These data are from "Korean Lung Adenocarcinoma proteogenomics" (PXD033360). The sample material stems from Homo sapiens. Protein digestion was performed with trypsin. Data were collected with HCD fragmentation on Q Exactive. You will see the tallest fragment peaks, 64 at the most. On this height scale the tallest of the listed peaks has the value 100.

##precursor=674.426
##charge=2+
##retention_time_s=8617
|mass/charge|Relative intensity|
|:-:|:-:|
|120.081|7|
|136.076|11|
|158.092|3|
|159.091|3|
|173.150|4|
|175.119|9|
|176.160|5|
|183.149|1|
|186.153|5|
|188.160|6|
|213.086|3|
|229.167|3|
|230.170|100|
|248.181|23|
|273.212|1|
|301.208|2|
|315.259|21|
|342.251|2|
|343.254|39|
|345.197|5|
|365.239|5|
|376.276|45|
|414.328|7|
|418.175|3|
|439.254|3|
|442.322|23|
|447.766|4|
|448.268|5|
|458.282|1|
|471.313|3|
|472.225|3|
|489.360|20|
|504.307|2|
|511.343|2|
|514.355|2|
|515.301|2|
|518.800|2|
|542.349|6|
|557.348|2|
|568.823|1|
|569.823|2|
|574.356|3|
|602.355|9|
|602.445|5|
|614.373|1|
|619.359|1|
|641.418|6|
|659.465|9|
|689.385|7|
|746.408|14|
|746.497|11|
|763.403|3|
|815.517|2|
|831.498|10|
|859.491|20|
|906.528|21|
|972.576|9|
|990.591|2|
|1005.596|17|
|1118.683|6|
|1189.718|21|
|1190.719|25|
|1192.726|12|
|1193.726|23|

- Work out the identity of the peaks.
  376.276 y1 | 489.360 y2 | 602.445 y3 | 659.465 y4 | 746.497 y5 | 906.528 y6 | 1005.596 y7 | 343.254 b1 | 442.322 b2 | 602.355 b3 | 689.385 b4 | 746.408 b5 | 859.491 b6 | 972.576 b7 | 365.239 y5-NH3^2+ | 315.259 a1 | 414.328 a2 | 574.356 a3 | 831.498 a6 | 418.175 internal-C[Carbamidomethyl]SGL | 230.170 tag ion

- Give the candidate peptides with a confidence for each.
  [TMT6plex]-LVC[Carbamidomethyl]SGLLK[TMT6plex], 0.99

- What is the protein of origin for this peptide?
  Prenylcysteine oxidase 1-like (PCYOX1L, Q8NBM8), residues 248 to 255.

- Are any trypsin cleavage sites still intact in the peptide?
  No, none.

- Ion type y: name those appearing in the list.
  y1, y2, y3, y4, y5, y6 and y7.

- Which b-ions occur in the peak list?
  b1, b2, b3, b4, b5, b6 and b7.